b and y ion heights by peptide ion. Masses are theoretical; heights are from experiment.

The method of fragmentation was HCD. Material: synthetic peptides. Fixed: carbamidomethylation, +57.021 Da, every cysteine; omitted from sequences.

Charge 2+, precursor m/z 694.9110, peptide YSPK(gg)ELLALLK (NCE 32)
{147.1128, 50} <y(1)>
{251.1026, 40} <b(2)>
{260.1969, 50} <y(2)>
{373.2809, 20} <y(3)>
{444.3181, 20} <y(4)>
{521.3370, 10} <y(8)++>
{557.4021, 20} <y(5)>
{569.8633, 1000} <y(9)++>
{613.3793, 80} <y(10)++>
{670.4861, 20} <y(6)>
{799.5287, 50} <y(7)>
{1016.5411, 10} <b(8)>
{1041.6666, 20} <y(8)>
{1138.7194, 100} <y(9)>

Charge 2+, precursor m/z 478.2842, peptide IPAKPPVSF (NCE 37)
{166.0863, 270} <y(1)>
{211.1441, 40} <b(2)>
{253.1183, 270} <y(2)>
{302.6945, 20} <b(6)++>
{410.2762, 20} <b(4)>
{421.7422, 270} <y(8)++>
{449.2395, 70} <y(4)>
{546.2922, 1000} <y(5)>
{674.3872, 120} <y(6)>
{703.4501, 10} <b(7)>
{745.4243, 160} <y(7)>
{842.4771, 80} <y(8)>

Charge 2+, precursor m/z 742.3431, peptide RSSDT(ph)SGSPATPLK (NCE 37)
{147.1128, 410} <y(1)>
{260.1969, 220} <y(2)>
{357.2496, 1000} <y(3)>
{446.1994, 310} <b(4)>
{458.2973, 110} <y(4)>
{626.3872, 130} <y(6)>
{627.2134, 50} <b(5)>
{857.4727, 60} <y(9)>
{858.2989, 200} <b(8)>
{1026.3888, 90} <b(10)>

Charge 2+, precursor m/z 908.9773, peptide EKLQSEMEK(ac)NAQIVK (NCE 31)
{147.1128, 320} <y(1)>
{246.1812, 450} <y(2)>
{258.1448, 310} <b(2)>
{359.2653, 210} <y(3)>
{371.2289, 660} <b(3)>
{487.3239, 180} <y(4)>
{499.2875, 80} <b(4)>
{558.3610, 190} <y(5)>
{665.8190, 210} <b(11)++>
{672.4039, 370} <y(6)>
{715.3621, 170} <b(6)>
{729.8483, 70} <b(12)++>
{842.5094, 430} <y(7)>
{844.4560, 180} <y(14)++>
{971.5520, 320} <y(8)>
{975.4452, 80} <b(8)>
{1102.5925, 480} <y(9)>
{1145.5507, 50} <b(9)>
{1231.6351, 360} <y(10)>
{1318.6671, 1000} <y(11)>
{1330.6307, 190} <b(11)>
{1446.7257, 450} <y(12)>

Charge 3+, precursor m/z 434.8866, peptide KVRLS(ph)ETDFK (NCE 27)
{147.1128, 240} <y(1)>
{294.1812, 1000} <y(2)>
{384.2718, 20} <b(3)>
{409.2082, 10} <y(3)>
{505.2393, 230} <b(8)++>
{510.2558, 40} <y(4)>
{538.2446, 40} <y(8)++>
{578.7736, 20} <b(9)++>
{587.7788, 200} <y(9)++>
{639.2985, 20} <y(5)>
{793.3968, 10} <b(6)>
{1009.4714, 10} <b(8)>

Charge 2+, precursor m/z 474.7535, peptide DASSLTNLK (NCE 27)
{147.1128, 40} <y(1)>
{187.0713, 600} <b(2)>
{260.1969, 40} <y(2)>
{274.1034, 100} <b(3)>
{294.6894, 10} <y(5)++>
{338.2054, 10} <y(6)++>
{361.1354, 10} <b(4)>
{374.2398, 70} <y(3)>
{381.7214, 60} <y(7)++>
{475.2875, 370} <y(4)>
{588.3715, 310} <y(5)>
{675.4036, 480} <y(6)>
{762.4356, 1000} <y(7)>

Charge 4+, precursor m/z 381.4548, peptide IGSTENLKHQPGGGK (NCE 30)
{147.1128, 90} <y(1)>
{171.1128, 100} <b(2)>
{204.1343, 110} <y(2)>
{208.1186, 150} <y(5)++>
{258.1448, 20} <b(3)>
{261.1557, 170} <y(3)>
{318.1772, 220} <y(4)>
{340.6774, 110} <y(7)++>
{404.7249, 20} <y(8)++>
{415.2299, 1000} <y(5)>
{422.5581, 40} <y(12)+++>
{451.5688, 50} <y(13)+++>
{461.2669, 40} <y(9)++>
{518.2883, 190} <y(10)++>
{543.2885, 90} <y(6)>
{554.7909, 60} <b(10)++>
{582.8096, 150} <y(11)++>
{633.3335, 180} <y(12)++>
{676.8495, 70} <y(13)++>
{680.3475, 240} <y(7)>

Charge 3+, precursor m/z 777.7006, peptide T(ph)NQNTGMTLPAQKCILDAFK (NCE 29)
{147.1128, 100} <y(1)>
{294.1812, 110} <y(2)>
{365.2183, 260} <y(3)>
{480.2453, 130} <y(4)>
{645.8474, 890} <y(11)++>
{702.3894, 90} <y(12)++>
{752.9133, 280} <y(13)++>
{818.4335, 130} <y(14)++>
{846.9442, 660} <y(15)++>
{866.4440, 280} <y(7)>
{897.4681, 470} <y(16)++>
{926.4283, 120} <b(16)++>
{954.4895, 1000} <y(17)++>
{994.5390, 180} <y(8)>
{1018.5188, 260} <y(18)++>
{1075.5403, 210} <y(19)++>
{1290.6875, 360} <y(11)>

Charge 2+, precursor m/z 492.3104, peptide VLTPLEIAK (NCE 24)
{147.1128, 40} <y(1)>
{213.1598, 590} <b(2)>
{218.1499, 20} <y(2)>
{314.2074, 250} <b(3)>
{331.2340, 20} <y(3)>
{335.7103, 180} <y(6)++>
{386.2342, 360} <y(7)++>
{460.2766, 10} <y(4)>
{573.3607, 40} <y(5)>
{670.4134, 800} <y(6)>
{771.4611, 1000} <y(7)>
{884.5452, 110} <y(8)>